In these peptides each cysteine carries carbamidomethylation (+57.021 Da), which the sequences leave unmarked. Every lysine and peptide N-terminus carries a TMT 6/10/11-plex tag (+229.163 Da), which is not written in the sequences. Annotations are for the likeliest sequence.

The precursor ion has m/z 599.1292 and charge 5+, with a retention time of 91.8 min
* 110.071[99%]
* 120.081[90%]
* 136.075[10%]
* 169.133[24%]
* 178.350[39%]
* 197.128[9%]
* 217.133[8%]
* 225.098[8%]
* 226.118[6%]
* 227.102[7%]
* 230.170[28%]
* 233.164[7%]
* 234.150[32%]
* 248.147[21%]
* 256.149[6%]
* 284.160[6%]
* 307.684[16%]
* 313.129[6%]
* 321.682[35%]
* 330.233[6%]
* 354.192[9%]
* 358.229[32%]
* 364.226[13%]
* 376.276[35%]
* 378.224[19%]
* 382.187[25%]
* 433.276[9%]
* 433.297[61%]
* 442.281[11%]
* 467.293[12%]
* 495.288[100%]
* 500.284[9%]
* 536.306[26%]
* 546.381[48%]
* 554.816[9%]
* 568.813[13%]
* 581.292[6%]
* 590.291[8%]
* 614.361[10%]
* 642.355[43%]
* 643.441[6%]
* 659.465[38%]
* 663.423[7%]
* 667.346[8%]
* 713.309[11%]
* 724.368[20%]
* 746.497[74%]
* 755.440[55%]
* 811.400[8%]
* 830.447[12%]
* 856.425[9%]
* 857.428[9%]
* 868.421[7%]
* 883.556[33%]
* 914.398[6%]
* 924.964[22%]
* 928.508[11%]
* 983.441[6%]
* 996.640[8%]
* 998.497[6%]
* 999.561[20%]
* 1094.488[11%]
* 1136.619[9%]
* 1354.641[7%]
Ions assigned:
m/z 376.276: y1+
m/z 433.297: y2+
m/z 546.381: y3+
m/z 659.465: y4+
m/z 330.233: y4++
m/z 746.497: y5+
m/z 883.556: y6+
m/z 442.281: y6++
m/z 996.640: y7+
m/z 830.447: y13++
m/z 928.508: y15++
m/z 358.229: b1+
m/z 495.288: b2+
m/z 248.147: b2++
m/z 642.355: b3+
m/z 321.682: b3++
m/z 755.440: b4+
m/z 378.224: b4++
m/z 999.561: b6+
m/z 500.284: b6++
m/z 1136.619: b7+
m/z 568.813: b7++
m/z 924.964: b14++
m/z 998.497: b15++
m/z 433.276: y6-H2O++
m/z 467.293: a2+
m/z 614.361: a3+
m/z 169.133: internal PV-CO
m/z 197.128: internal PV
m/z 225.098: internal HS
m/z 284.160: internal PVS
m/z 382.187: internal PFH
m/z 110.071: immonium H
m/z 120.081: immonium F
m/z 230.170: cleaved tag
Leading candidate: QHFIPFHPVSAENDFLHSLLGK (confidence 0.99)
Modified residues: only the fixed ones
Formula: C135[13C]8H213N33[15N]2O35
Theoretical neutral mass: 2990.6172 Da
Mass error: -2.5 ppm
Explained intensity: 76%
Cleavages seen: 15 of 21
From protein: Dedicator of cytokinesis protein 2 (Dock2, Q8C3J5)
Location: 345-366
Precursor neutral mass: 2990.610 Da

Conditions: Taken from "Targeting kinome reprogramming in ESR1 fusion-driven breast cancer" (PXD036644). The study's record names Homo sapiens and Mus musculus. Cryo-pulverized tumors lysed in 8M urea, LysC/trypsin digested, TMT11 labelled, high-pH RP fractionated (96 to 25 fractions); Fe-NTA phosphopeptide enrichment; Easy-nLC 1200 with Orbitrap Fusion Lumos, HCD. Experimental condition: material: patient-derived xenograft tumor; clinical group: ER-positive breast cancer; fraction: 05. The peptides come from proteins digested with trypsin. Fragmentation mode: HCD.